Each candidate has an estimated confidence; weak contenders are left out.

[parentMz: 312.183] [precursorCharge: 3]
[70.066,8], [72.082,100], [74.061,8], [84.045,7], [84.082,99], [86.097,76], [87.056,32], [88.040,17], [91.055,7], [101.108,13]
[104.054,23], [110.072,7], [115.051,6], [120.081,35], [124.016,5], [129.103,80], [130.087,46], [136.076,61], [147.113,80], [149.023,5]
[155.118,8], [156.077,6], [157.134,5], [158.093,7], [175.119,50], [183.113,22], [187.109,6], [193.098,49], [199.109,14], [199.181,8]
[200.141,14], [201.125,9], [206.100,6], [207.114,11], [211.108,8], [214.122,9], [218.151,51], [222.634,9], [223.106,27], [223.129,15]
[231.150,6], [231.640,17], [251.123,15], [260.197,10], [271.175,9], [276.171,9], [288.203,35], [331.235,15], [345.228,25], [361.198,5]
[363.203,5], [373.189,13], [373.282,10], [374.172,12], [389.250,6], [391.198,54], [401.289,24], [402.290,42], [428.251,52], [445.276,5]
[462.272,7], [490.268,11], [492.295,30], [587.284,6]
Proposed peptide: KFDVNLAK - very high, 99%
Calculated monoisotopic mass: 933.5284 Da; Share of listed intensity explained: 58%; Bond coverage: 6 of 7; Taxon: Sordaria macrospora; Stretches of unproven order: K1-F2
Peaks accounted for: 72.082 imm V; 74.061 y1²⁺; 84.082 imm K-NH3; 86.097 imm L/I; 87.056 imm N; 88.040 imm D; 101.108 a1; 120.081 imm F; 129.103 y1-H2O; 130.087 y1-NH3; 147.113 y1; 200.141 y2-H2O; 201.125 y2-NH3; 218.151 y2; 276.171 b2; 331.235 y3; 363.203 a3; 373.189 b3-H2O; 374.172 b3-NH3; 391.198 b3; 428.251 y4-NH3; 445.276 y4; 462.272 a4; 490.268 b4; 587.284 b5-NH3

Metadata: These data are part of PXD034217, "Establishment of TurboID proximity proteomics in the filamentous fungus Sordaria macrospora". The biological source of the sample is Sordaria macrospora. Recorded for this sample: material: mycelium; medium: Sordaria Westergaard's medium with 50 nM biotin and 40 mg/L arginine; time: 4 days growth; treatment: biotin boost 10 µM, 30 min; extract: biotin affinity purification (Strep-Tactin). Protease for the digest: trypsin. Acquired on Q Exactive HF. Fragments with a clear isotope pattern were recalculated as singly charged ions.